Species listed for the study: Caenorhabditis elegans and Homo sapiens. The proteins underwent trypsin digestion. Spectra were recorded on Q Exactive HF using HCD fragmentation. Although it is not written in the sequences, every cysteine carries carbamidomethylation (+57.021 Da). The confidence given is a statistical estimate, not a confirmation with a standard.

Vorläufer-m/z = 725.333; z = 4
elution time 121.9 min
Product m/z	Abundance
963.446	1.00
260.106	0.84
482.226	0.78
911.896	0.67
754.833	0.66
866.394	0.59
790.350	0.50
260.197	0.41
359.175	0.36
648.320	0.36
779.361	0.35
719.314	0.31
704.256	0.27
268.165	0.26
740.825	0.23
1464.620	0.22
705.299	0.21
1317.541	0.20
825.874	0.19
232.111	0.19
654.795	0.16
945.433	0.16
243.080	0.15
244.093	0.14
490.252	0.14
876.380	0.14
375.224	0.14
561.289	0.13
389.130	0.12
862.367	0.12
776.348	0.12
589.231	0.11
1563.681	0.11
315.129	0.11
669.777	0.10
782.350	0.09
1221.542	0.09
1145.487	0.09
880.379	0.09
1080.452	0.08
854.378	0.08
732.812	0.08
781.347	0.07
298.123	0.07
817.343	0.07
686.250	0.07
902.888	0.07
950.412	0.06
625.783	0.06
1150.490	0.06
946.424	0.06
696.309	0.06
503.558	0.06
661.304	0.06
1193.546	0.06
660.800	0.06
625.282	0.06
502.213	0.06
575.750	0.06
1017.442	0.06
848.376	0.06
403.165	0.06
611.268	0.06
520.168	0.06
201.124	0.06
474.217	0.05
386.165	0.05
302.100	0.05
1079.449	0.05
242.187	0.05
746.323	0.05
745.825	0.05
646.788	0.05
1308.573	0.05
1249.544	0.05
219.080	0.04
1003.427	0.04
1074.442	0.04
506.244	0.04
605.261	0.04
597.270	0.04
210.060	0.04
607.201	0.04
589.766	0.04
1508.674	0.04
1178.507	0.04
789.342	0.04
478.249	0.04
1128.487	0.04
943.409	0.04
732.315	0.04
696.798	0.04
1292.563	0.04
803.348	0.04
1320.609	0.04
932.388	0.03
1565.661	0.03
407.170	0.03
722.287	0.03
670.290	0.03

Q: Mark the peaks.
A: internal SM at 219.080; a2 at 232.111; y2-H2O at 242.187; internal DQ at 244.093; b2 at 260.106; y2 at 260.197; internal ADD at 302.100; internal AAGD at 315.129; b3 at 359.175; y3 at 375.224; internal SADD at 389.130; internal PSMS at 403.165; a4 at 478.249; y9^2+ at 482.226; y4 at 490.252; b13^3+ at 503.558; b4 at 506.244; y5 at 561.289; internal PSMSAD at 589.231; y6 at 648.320; b11^2+ at 654.795; b12^2+ at 719.314; b13-H2O^2+ at 745.825; b13-NH3^2+ at 746.323; b13^2+ at 754.833; y7 at 779.361; b14-H2O^2+ at 781.347; b14^2+ at 790.350; b15^2+ at 825.874; y8-H2O at 848.376; b16^2+ at 854.378; y8 at 866.394; b25^3+ at 880.379; b17-H2O^2+ at 902.888; b17^2+ at 911.896; b8 at 943.409; y9-H2O at 945.433; y9-NH3 at 946.424; y9 at 963.446; b10 at 1193.546; b11 at 1308.573

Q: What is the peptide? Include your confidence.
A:
1. VCVFGDQHHLDEAAAGDIPSMSADDLK, probability 99%

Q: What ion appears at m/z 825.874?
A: Peak m/z 825.874 -> b15^2+: the first 15 residues (VCVFGDQHHLDEAAA), charge 2+.

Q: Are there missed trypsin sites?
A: The peptide contains none.

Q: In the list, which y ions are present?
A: y2, y3, y4, y5, y6, y7, y8 and y9.

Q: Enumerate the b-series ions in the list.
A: b2, b3, b4, b8, b10, b11, b12, b13, b14, b15, b16, b17 and b25.